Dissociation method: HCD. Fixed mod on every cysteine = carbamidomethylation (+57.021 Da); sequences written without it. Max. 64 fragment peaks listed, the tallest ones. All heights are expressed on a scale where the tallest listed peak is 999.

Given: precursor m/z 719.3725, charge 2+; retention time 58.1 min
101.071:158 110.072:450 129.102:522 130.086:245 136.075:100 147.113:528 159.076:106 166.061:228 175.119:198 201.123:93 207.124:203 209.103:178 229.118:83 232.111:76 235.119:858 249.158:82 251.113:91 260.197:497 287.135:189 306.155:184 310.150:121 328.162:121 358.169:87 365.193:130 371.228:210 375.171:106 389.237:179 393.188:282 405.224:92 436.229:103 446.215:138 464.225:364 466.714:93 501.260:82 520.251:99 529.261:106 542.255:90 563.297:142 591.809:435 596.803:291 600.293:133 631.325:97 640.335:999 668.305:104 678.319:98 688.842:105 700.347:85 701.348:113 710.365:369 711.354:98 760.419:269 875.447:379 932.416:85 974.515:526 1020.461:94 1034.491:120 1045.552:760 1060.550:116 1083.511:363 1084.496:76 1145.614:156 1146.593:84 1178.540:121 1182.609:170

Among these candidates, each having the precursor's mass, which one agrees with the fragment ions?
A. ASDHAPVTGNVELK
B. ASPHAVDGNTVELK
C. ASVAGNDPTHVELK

ASPHAVDGNTVELK, candidate B. A count of matched b and y ions gives 8 for A, 16 for B and 6 for C.

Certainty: 0.99
Annotated peaks: 110.07 = immonium H, 129.10 = y1-H2O, 130.09 = y1-NH3, 147.11 = y1, 159.08 = b2, 201.12 = int(TV), 207.12 = int(PH-CO), 209.10 = int(HA), 229.12 = int(VE), 235.12 = int(PH), 260.20 = y2, 306.16 = int(PHA), 365.19 = a4, 371.23 = y3-H2O, 389.24 = y3, 393.19 = b4, 405.22 = int(PHAV), 436.23 = a5, 446.22 = b5-H2O, 464.23 = b5, 466.71 = b10-H2O^2+, 520.25 = int(PHAVD), 563.30 = b6, 591.81 = y11^2+, 631.33 = y12-H2O^2+, 640.34 = y12^2+, 678.32 = b7, 710.37 = p-H2O^2+, 760.42 = y7, 875.45 = y8, 932.42 = b10-H2O, 974.52 = y9, 1045.55 = y10, 1178.54 = b12, 1182.61 = y11